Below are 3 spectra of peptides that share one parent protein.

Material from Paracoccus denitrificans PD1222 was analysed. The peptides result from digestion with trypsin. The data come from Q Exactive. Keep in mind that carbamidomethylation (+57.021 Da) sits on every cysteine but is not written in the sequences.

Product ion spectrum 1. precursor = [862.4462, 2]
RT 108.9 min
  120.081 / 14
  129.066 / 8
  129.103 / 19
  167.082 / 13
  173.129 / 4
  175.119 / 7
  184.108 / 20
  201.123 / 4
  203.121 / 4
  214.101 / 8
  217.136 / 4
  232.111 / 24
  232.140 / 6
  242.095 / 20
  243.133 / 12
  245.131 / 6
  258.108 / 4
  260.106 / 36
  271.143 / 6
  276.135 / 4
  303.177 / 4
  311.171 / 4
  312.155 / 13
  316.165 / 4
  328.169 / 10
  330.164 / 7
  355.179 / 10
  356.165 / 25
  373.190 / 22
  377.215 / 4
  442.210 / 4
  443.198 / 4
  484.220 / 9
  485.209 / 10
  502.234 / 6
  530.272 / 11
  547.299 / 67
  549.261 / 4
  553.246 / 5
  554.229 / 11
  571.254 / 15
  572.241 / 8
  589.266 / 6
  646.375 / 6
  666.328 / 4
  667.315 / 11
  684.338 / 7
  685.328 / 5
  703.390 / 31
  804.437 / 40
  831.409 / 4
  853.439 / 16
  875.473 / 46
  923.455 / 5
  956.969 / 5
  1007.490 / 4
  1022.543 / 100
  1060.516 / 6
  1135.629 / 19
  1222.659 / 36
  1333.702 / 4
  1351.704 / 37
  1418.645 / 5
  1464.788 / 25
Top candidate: QMIESIFATGVPFAGR
Match probability: 99%
Matched peaks: y_10 at 1022.543 | y_5 at 547.299 | y_9 at 875.473 | y_8 at 804.437 | y_13 at 1351.704 | b_2 at 260.106 | y_12 at 1222.659 | y_7 at 703.390 | b_3-NH3 at 356.165 | y_14 at 1464.788 | a_2 at 232.111 | b_3 at 373.190 | b_2-H2O at 242.095 | y_11 at 1135.629 | prec-H2O^2+ at 853.439 | b_5-H2O at 571.254 | imm. F at 120.081 | int(IES-H2O) at 312.155 | int(IE) at 243.133 | y_5-NH3 at 530.272 | b_4-NH3 at 485.209 | b_3-H2O at 355.179 | b_4-H2O at 484.220 | int(AG) at 129.066 | b_5-NH3 at 572.241 | b_6-H2O at 684.338 | y_1 at 175.119 | int(IES) at 330.164 | b_5 at 589.266 | b_10-H2O at 1060.516 | y_2 at 232.140 | int(MI) at 245.131 | b_4 at 502.234 | b_6-NH3 at 685.328 | int(SI-CO) at 173.129 | int(SI) at 201.123 | y_3 at 303.177 | int(PFA) at 316.165 | y_13-H2O at 1333.702 | int(MI-CO) at 217.136 | b_7-H2O at 831.409 | int(FAG) at 276.135

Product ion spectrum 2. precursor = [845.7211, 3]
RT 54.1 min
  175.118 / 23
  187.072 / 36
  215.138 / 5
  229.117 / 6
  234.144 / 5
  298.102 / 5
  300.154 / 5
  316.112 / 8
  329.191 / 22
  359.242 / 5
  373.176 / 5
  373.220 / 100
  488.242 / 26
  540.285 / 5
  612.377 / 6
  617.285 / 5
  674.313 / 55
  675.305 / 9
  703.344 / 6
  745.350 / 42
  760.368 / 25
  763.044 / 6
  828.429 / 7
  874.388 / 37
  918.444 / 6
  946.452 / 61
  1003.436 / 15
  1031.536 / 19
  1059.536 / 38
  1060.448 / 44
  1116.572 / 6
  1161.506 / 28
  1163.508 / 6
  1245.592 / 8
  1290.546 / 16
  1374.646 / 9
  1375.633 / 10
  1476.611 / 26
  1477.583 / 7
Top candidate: TARPNYGWIGEETGEEAGEDPTR
Match probability: 99%
Matched peaks: y_3 at 373.220 | b_8 at 946.452 | y_6 at 674.313 | y_10 at 1060.448 | y_7 at 745.350 | b_9 at 1059.536 | y_8 at 874.388 | int(GE) at 187.072 | y_11 at 1161.506 | y_4 at 488.242 | y_14 at 1476.611 | b_7 at 760.368 | y_1 at 175.118 | b_3 at 329.191 | a_9 at 1031.536 | y_12 at 1290.546 | y_9 at 1003.436 | b_12 at 1374.646 | b_11 at 1245.592 | int(GEE) at 316.112 | b_6 at 703.344 | b_10 at 1116.572 | y_7^2+ at 373.176 | y_5 at 617.285 | b_5 at 540.285 | int(GEE-H2O) at 298.102 | int(IGE) at 300.154

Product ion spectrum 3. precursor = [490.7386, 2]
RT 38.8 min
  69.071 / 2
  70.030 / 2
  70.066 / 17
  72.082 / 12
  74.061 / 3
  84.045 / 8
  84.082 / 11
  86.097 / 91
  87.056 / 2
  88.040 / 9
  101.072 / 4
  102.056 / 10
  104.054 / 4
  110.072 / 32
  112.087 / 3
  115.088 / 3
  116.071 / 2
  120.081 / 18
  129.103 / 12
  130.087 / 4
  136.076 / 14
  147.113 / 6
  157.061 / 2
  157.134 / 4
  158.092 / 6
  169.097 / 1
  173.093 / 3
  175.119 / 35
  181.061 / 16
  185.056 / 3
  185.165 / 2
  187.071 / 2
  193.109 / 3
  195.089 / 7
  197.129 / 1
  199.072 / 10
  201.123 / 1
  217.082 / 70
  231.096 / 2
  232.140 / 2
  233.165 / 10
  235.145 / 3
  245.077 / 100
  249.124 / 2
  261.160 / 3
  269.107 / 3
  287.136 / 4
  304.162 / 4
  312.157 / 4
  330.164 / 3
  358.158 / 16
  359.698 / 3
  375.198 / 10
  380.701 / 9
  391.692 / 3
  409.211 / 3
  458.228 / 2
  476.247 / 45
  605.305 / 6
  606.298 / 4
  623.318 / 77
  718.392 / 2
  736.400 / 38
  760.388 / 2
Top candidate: DELFTAER
Match probability: 99%
Matched peaks: b_2 at 245.077 | imm. L/I at 86.097 | y_5 at 623.318 | a_2 at 217.082 | y_4 at 476.247 | y_6 at 736.400 | y_1 at 175.119 | imm. F at 120.081 | b_3 at 358.158 | y_3 at 375.198 | imm. E at 102.056 | int(LF-CO) at 233.165 | a_1 at 88.040 | imm. E-H2O at 84.045 | y_5-H2O at 605.305 | y_1-NH3 at 158.092 | y_2-NH3 at 287.136 | y_5^2+ at 312.157 | y_2 at 304.162 | imm. T at 74.061 | int(LF) at 261.160 | imm. R-NH3 at 112.087 | int(TA) at 173.093 | a_3 at 330.164 | y_6-H2O^2+ at 359.698 | int(FT) at 249.124 | y_6-H2O at 718.392

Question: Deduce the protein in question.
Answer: Inositol-1-monophosphatase (Pden_0707, A1AZX5).

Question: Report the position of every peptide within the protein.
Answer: TARPNYGWIGEETGEEAGEDPTR (58-80), DELFTAER (123-130), QMIESIFATGVPFAGR (148-163).

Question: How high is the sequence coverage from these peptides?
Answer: The peptides include 47 of the 262 residues of the protein (18%).